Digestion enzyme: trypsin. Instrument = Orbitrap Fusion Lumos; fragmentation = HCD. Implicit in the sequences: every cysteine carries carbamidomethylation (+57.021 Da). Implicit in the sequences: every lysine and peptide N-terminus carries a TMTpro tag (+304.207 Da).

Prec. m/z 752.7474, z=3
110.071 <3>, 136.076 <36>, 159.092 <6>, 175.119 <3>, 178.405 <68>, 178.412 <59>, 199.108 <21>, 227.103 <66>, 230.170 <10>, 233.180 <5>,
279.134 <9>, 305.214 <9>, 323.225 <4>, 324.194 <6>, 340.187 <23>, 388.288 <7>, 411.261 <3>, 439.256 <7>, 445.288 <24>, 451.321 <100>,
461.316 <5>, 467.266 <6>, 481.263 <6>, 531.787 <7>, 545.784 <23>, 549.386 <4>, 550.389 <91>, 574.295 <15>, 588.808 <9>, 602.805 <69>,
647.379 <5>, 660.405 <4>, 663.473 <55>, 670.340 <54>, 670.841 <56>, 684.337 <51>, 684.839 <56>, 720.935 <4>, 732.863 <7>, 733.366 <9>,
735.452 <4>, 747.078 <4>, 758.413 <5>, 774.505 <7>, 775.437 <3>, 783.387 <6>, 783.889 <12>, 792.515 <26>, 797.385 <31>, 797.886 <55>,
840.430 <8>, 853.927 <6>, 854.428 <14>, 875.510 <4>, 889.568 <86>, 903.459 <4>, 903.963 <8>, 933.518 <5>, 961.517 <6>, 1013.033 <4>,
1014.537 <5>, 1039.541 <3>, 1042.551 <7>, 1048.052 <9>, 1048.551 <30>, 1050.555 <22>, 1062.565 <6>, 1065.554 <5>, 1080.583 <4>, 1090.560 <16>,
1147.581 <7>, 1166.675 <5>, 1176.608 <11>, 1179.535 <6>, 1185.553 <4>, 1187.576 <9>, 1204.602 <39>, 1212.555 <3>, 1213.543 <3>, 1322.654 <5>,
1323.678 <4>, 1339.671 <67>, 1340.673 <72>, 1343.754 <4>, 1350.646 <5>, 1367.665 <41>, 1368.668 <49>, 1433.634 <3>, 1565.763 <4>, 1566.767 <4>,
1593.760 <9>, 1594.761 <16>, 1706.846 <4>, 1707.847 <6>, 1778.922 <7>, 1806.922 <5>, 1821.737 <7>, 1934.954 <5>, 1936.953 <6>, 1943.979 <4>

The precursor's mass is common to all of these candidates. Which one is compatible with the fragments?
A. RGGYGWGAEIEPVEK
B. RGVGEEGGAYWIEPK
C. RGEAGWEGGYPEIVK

Option C: RGEAGWEGGYPEIVK. Counting the matched b and y ions gives 3 for A, 3 for B and 27 for C.

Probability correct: 0.99
Peak identities: y1 = 451.32; y2 = 550.39; y3 = 663.47; y4 = 792.52; y5 = 889.57; y5^2 = 445.29; y8 = 1166.68; b1 = 461.32; b3 = 647.38; b3^2 = 324.19; b5 = 775.44; b6 = 961.52; b6^2 = 481.26; b7 = 1090.56; b7^2 = 545.78; b8 = 1147.58; b8^2 = 574.30; b9 = 1204.60; b9^2 = 602.81; b10 = 1367.67; b10^2 = 684.34; b11^2 = 732.86; b12 = 1593.76; b12^2 = 797.39; b13 = 1706.85; b13^2 = 853.93; b14^2 = 903.46; y4-H2O = 774.51; b5-NH3 = 758.41; b9-NH3 = 1187.58; b10-NH3 = 1350.65; a6 = 933.52; a7 = 1062.57; a9 = 1176.61; a10 = 1339.67; a12 = 1565.76; precursor-NH3^3 = 747.08; internal-PE-CO = 199.11; internal-PE = 227.10; internal-PEI = 340.19; internal-PEIV = 439.26; imm(Y) = 136.08; imm(W) = 159.09; cleaved tag = 305.21; b10^2 iso1 = 684.84; b11^2 iso1 = 733.37; b12^2 iso1 = 797.89; a10 iso1 = 1340.67; b10 iso1 = 1368.67; a12 iso1 = 1566.77; b12 iso1 = 1594.76; b13 iso1 = 1707.85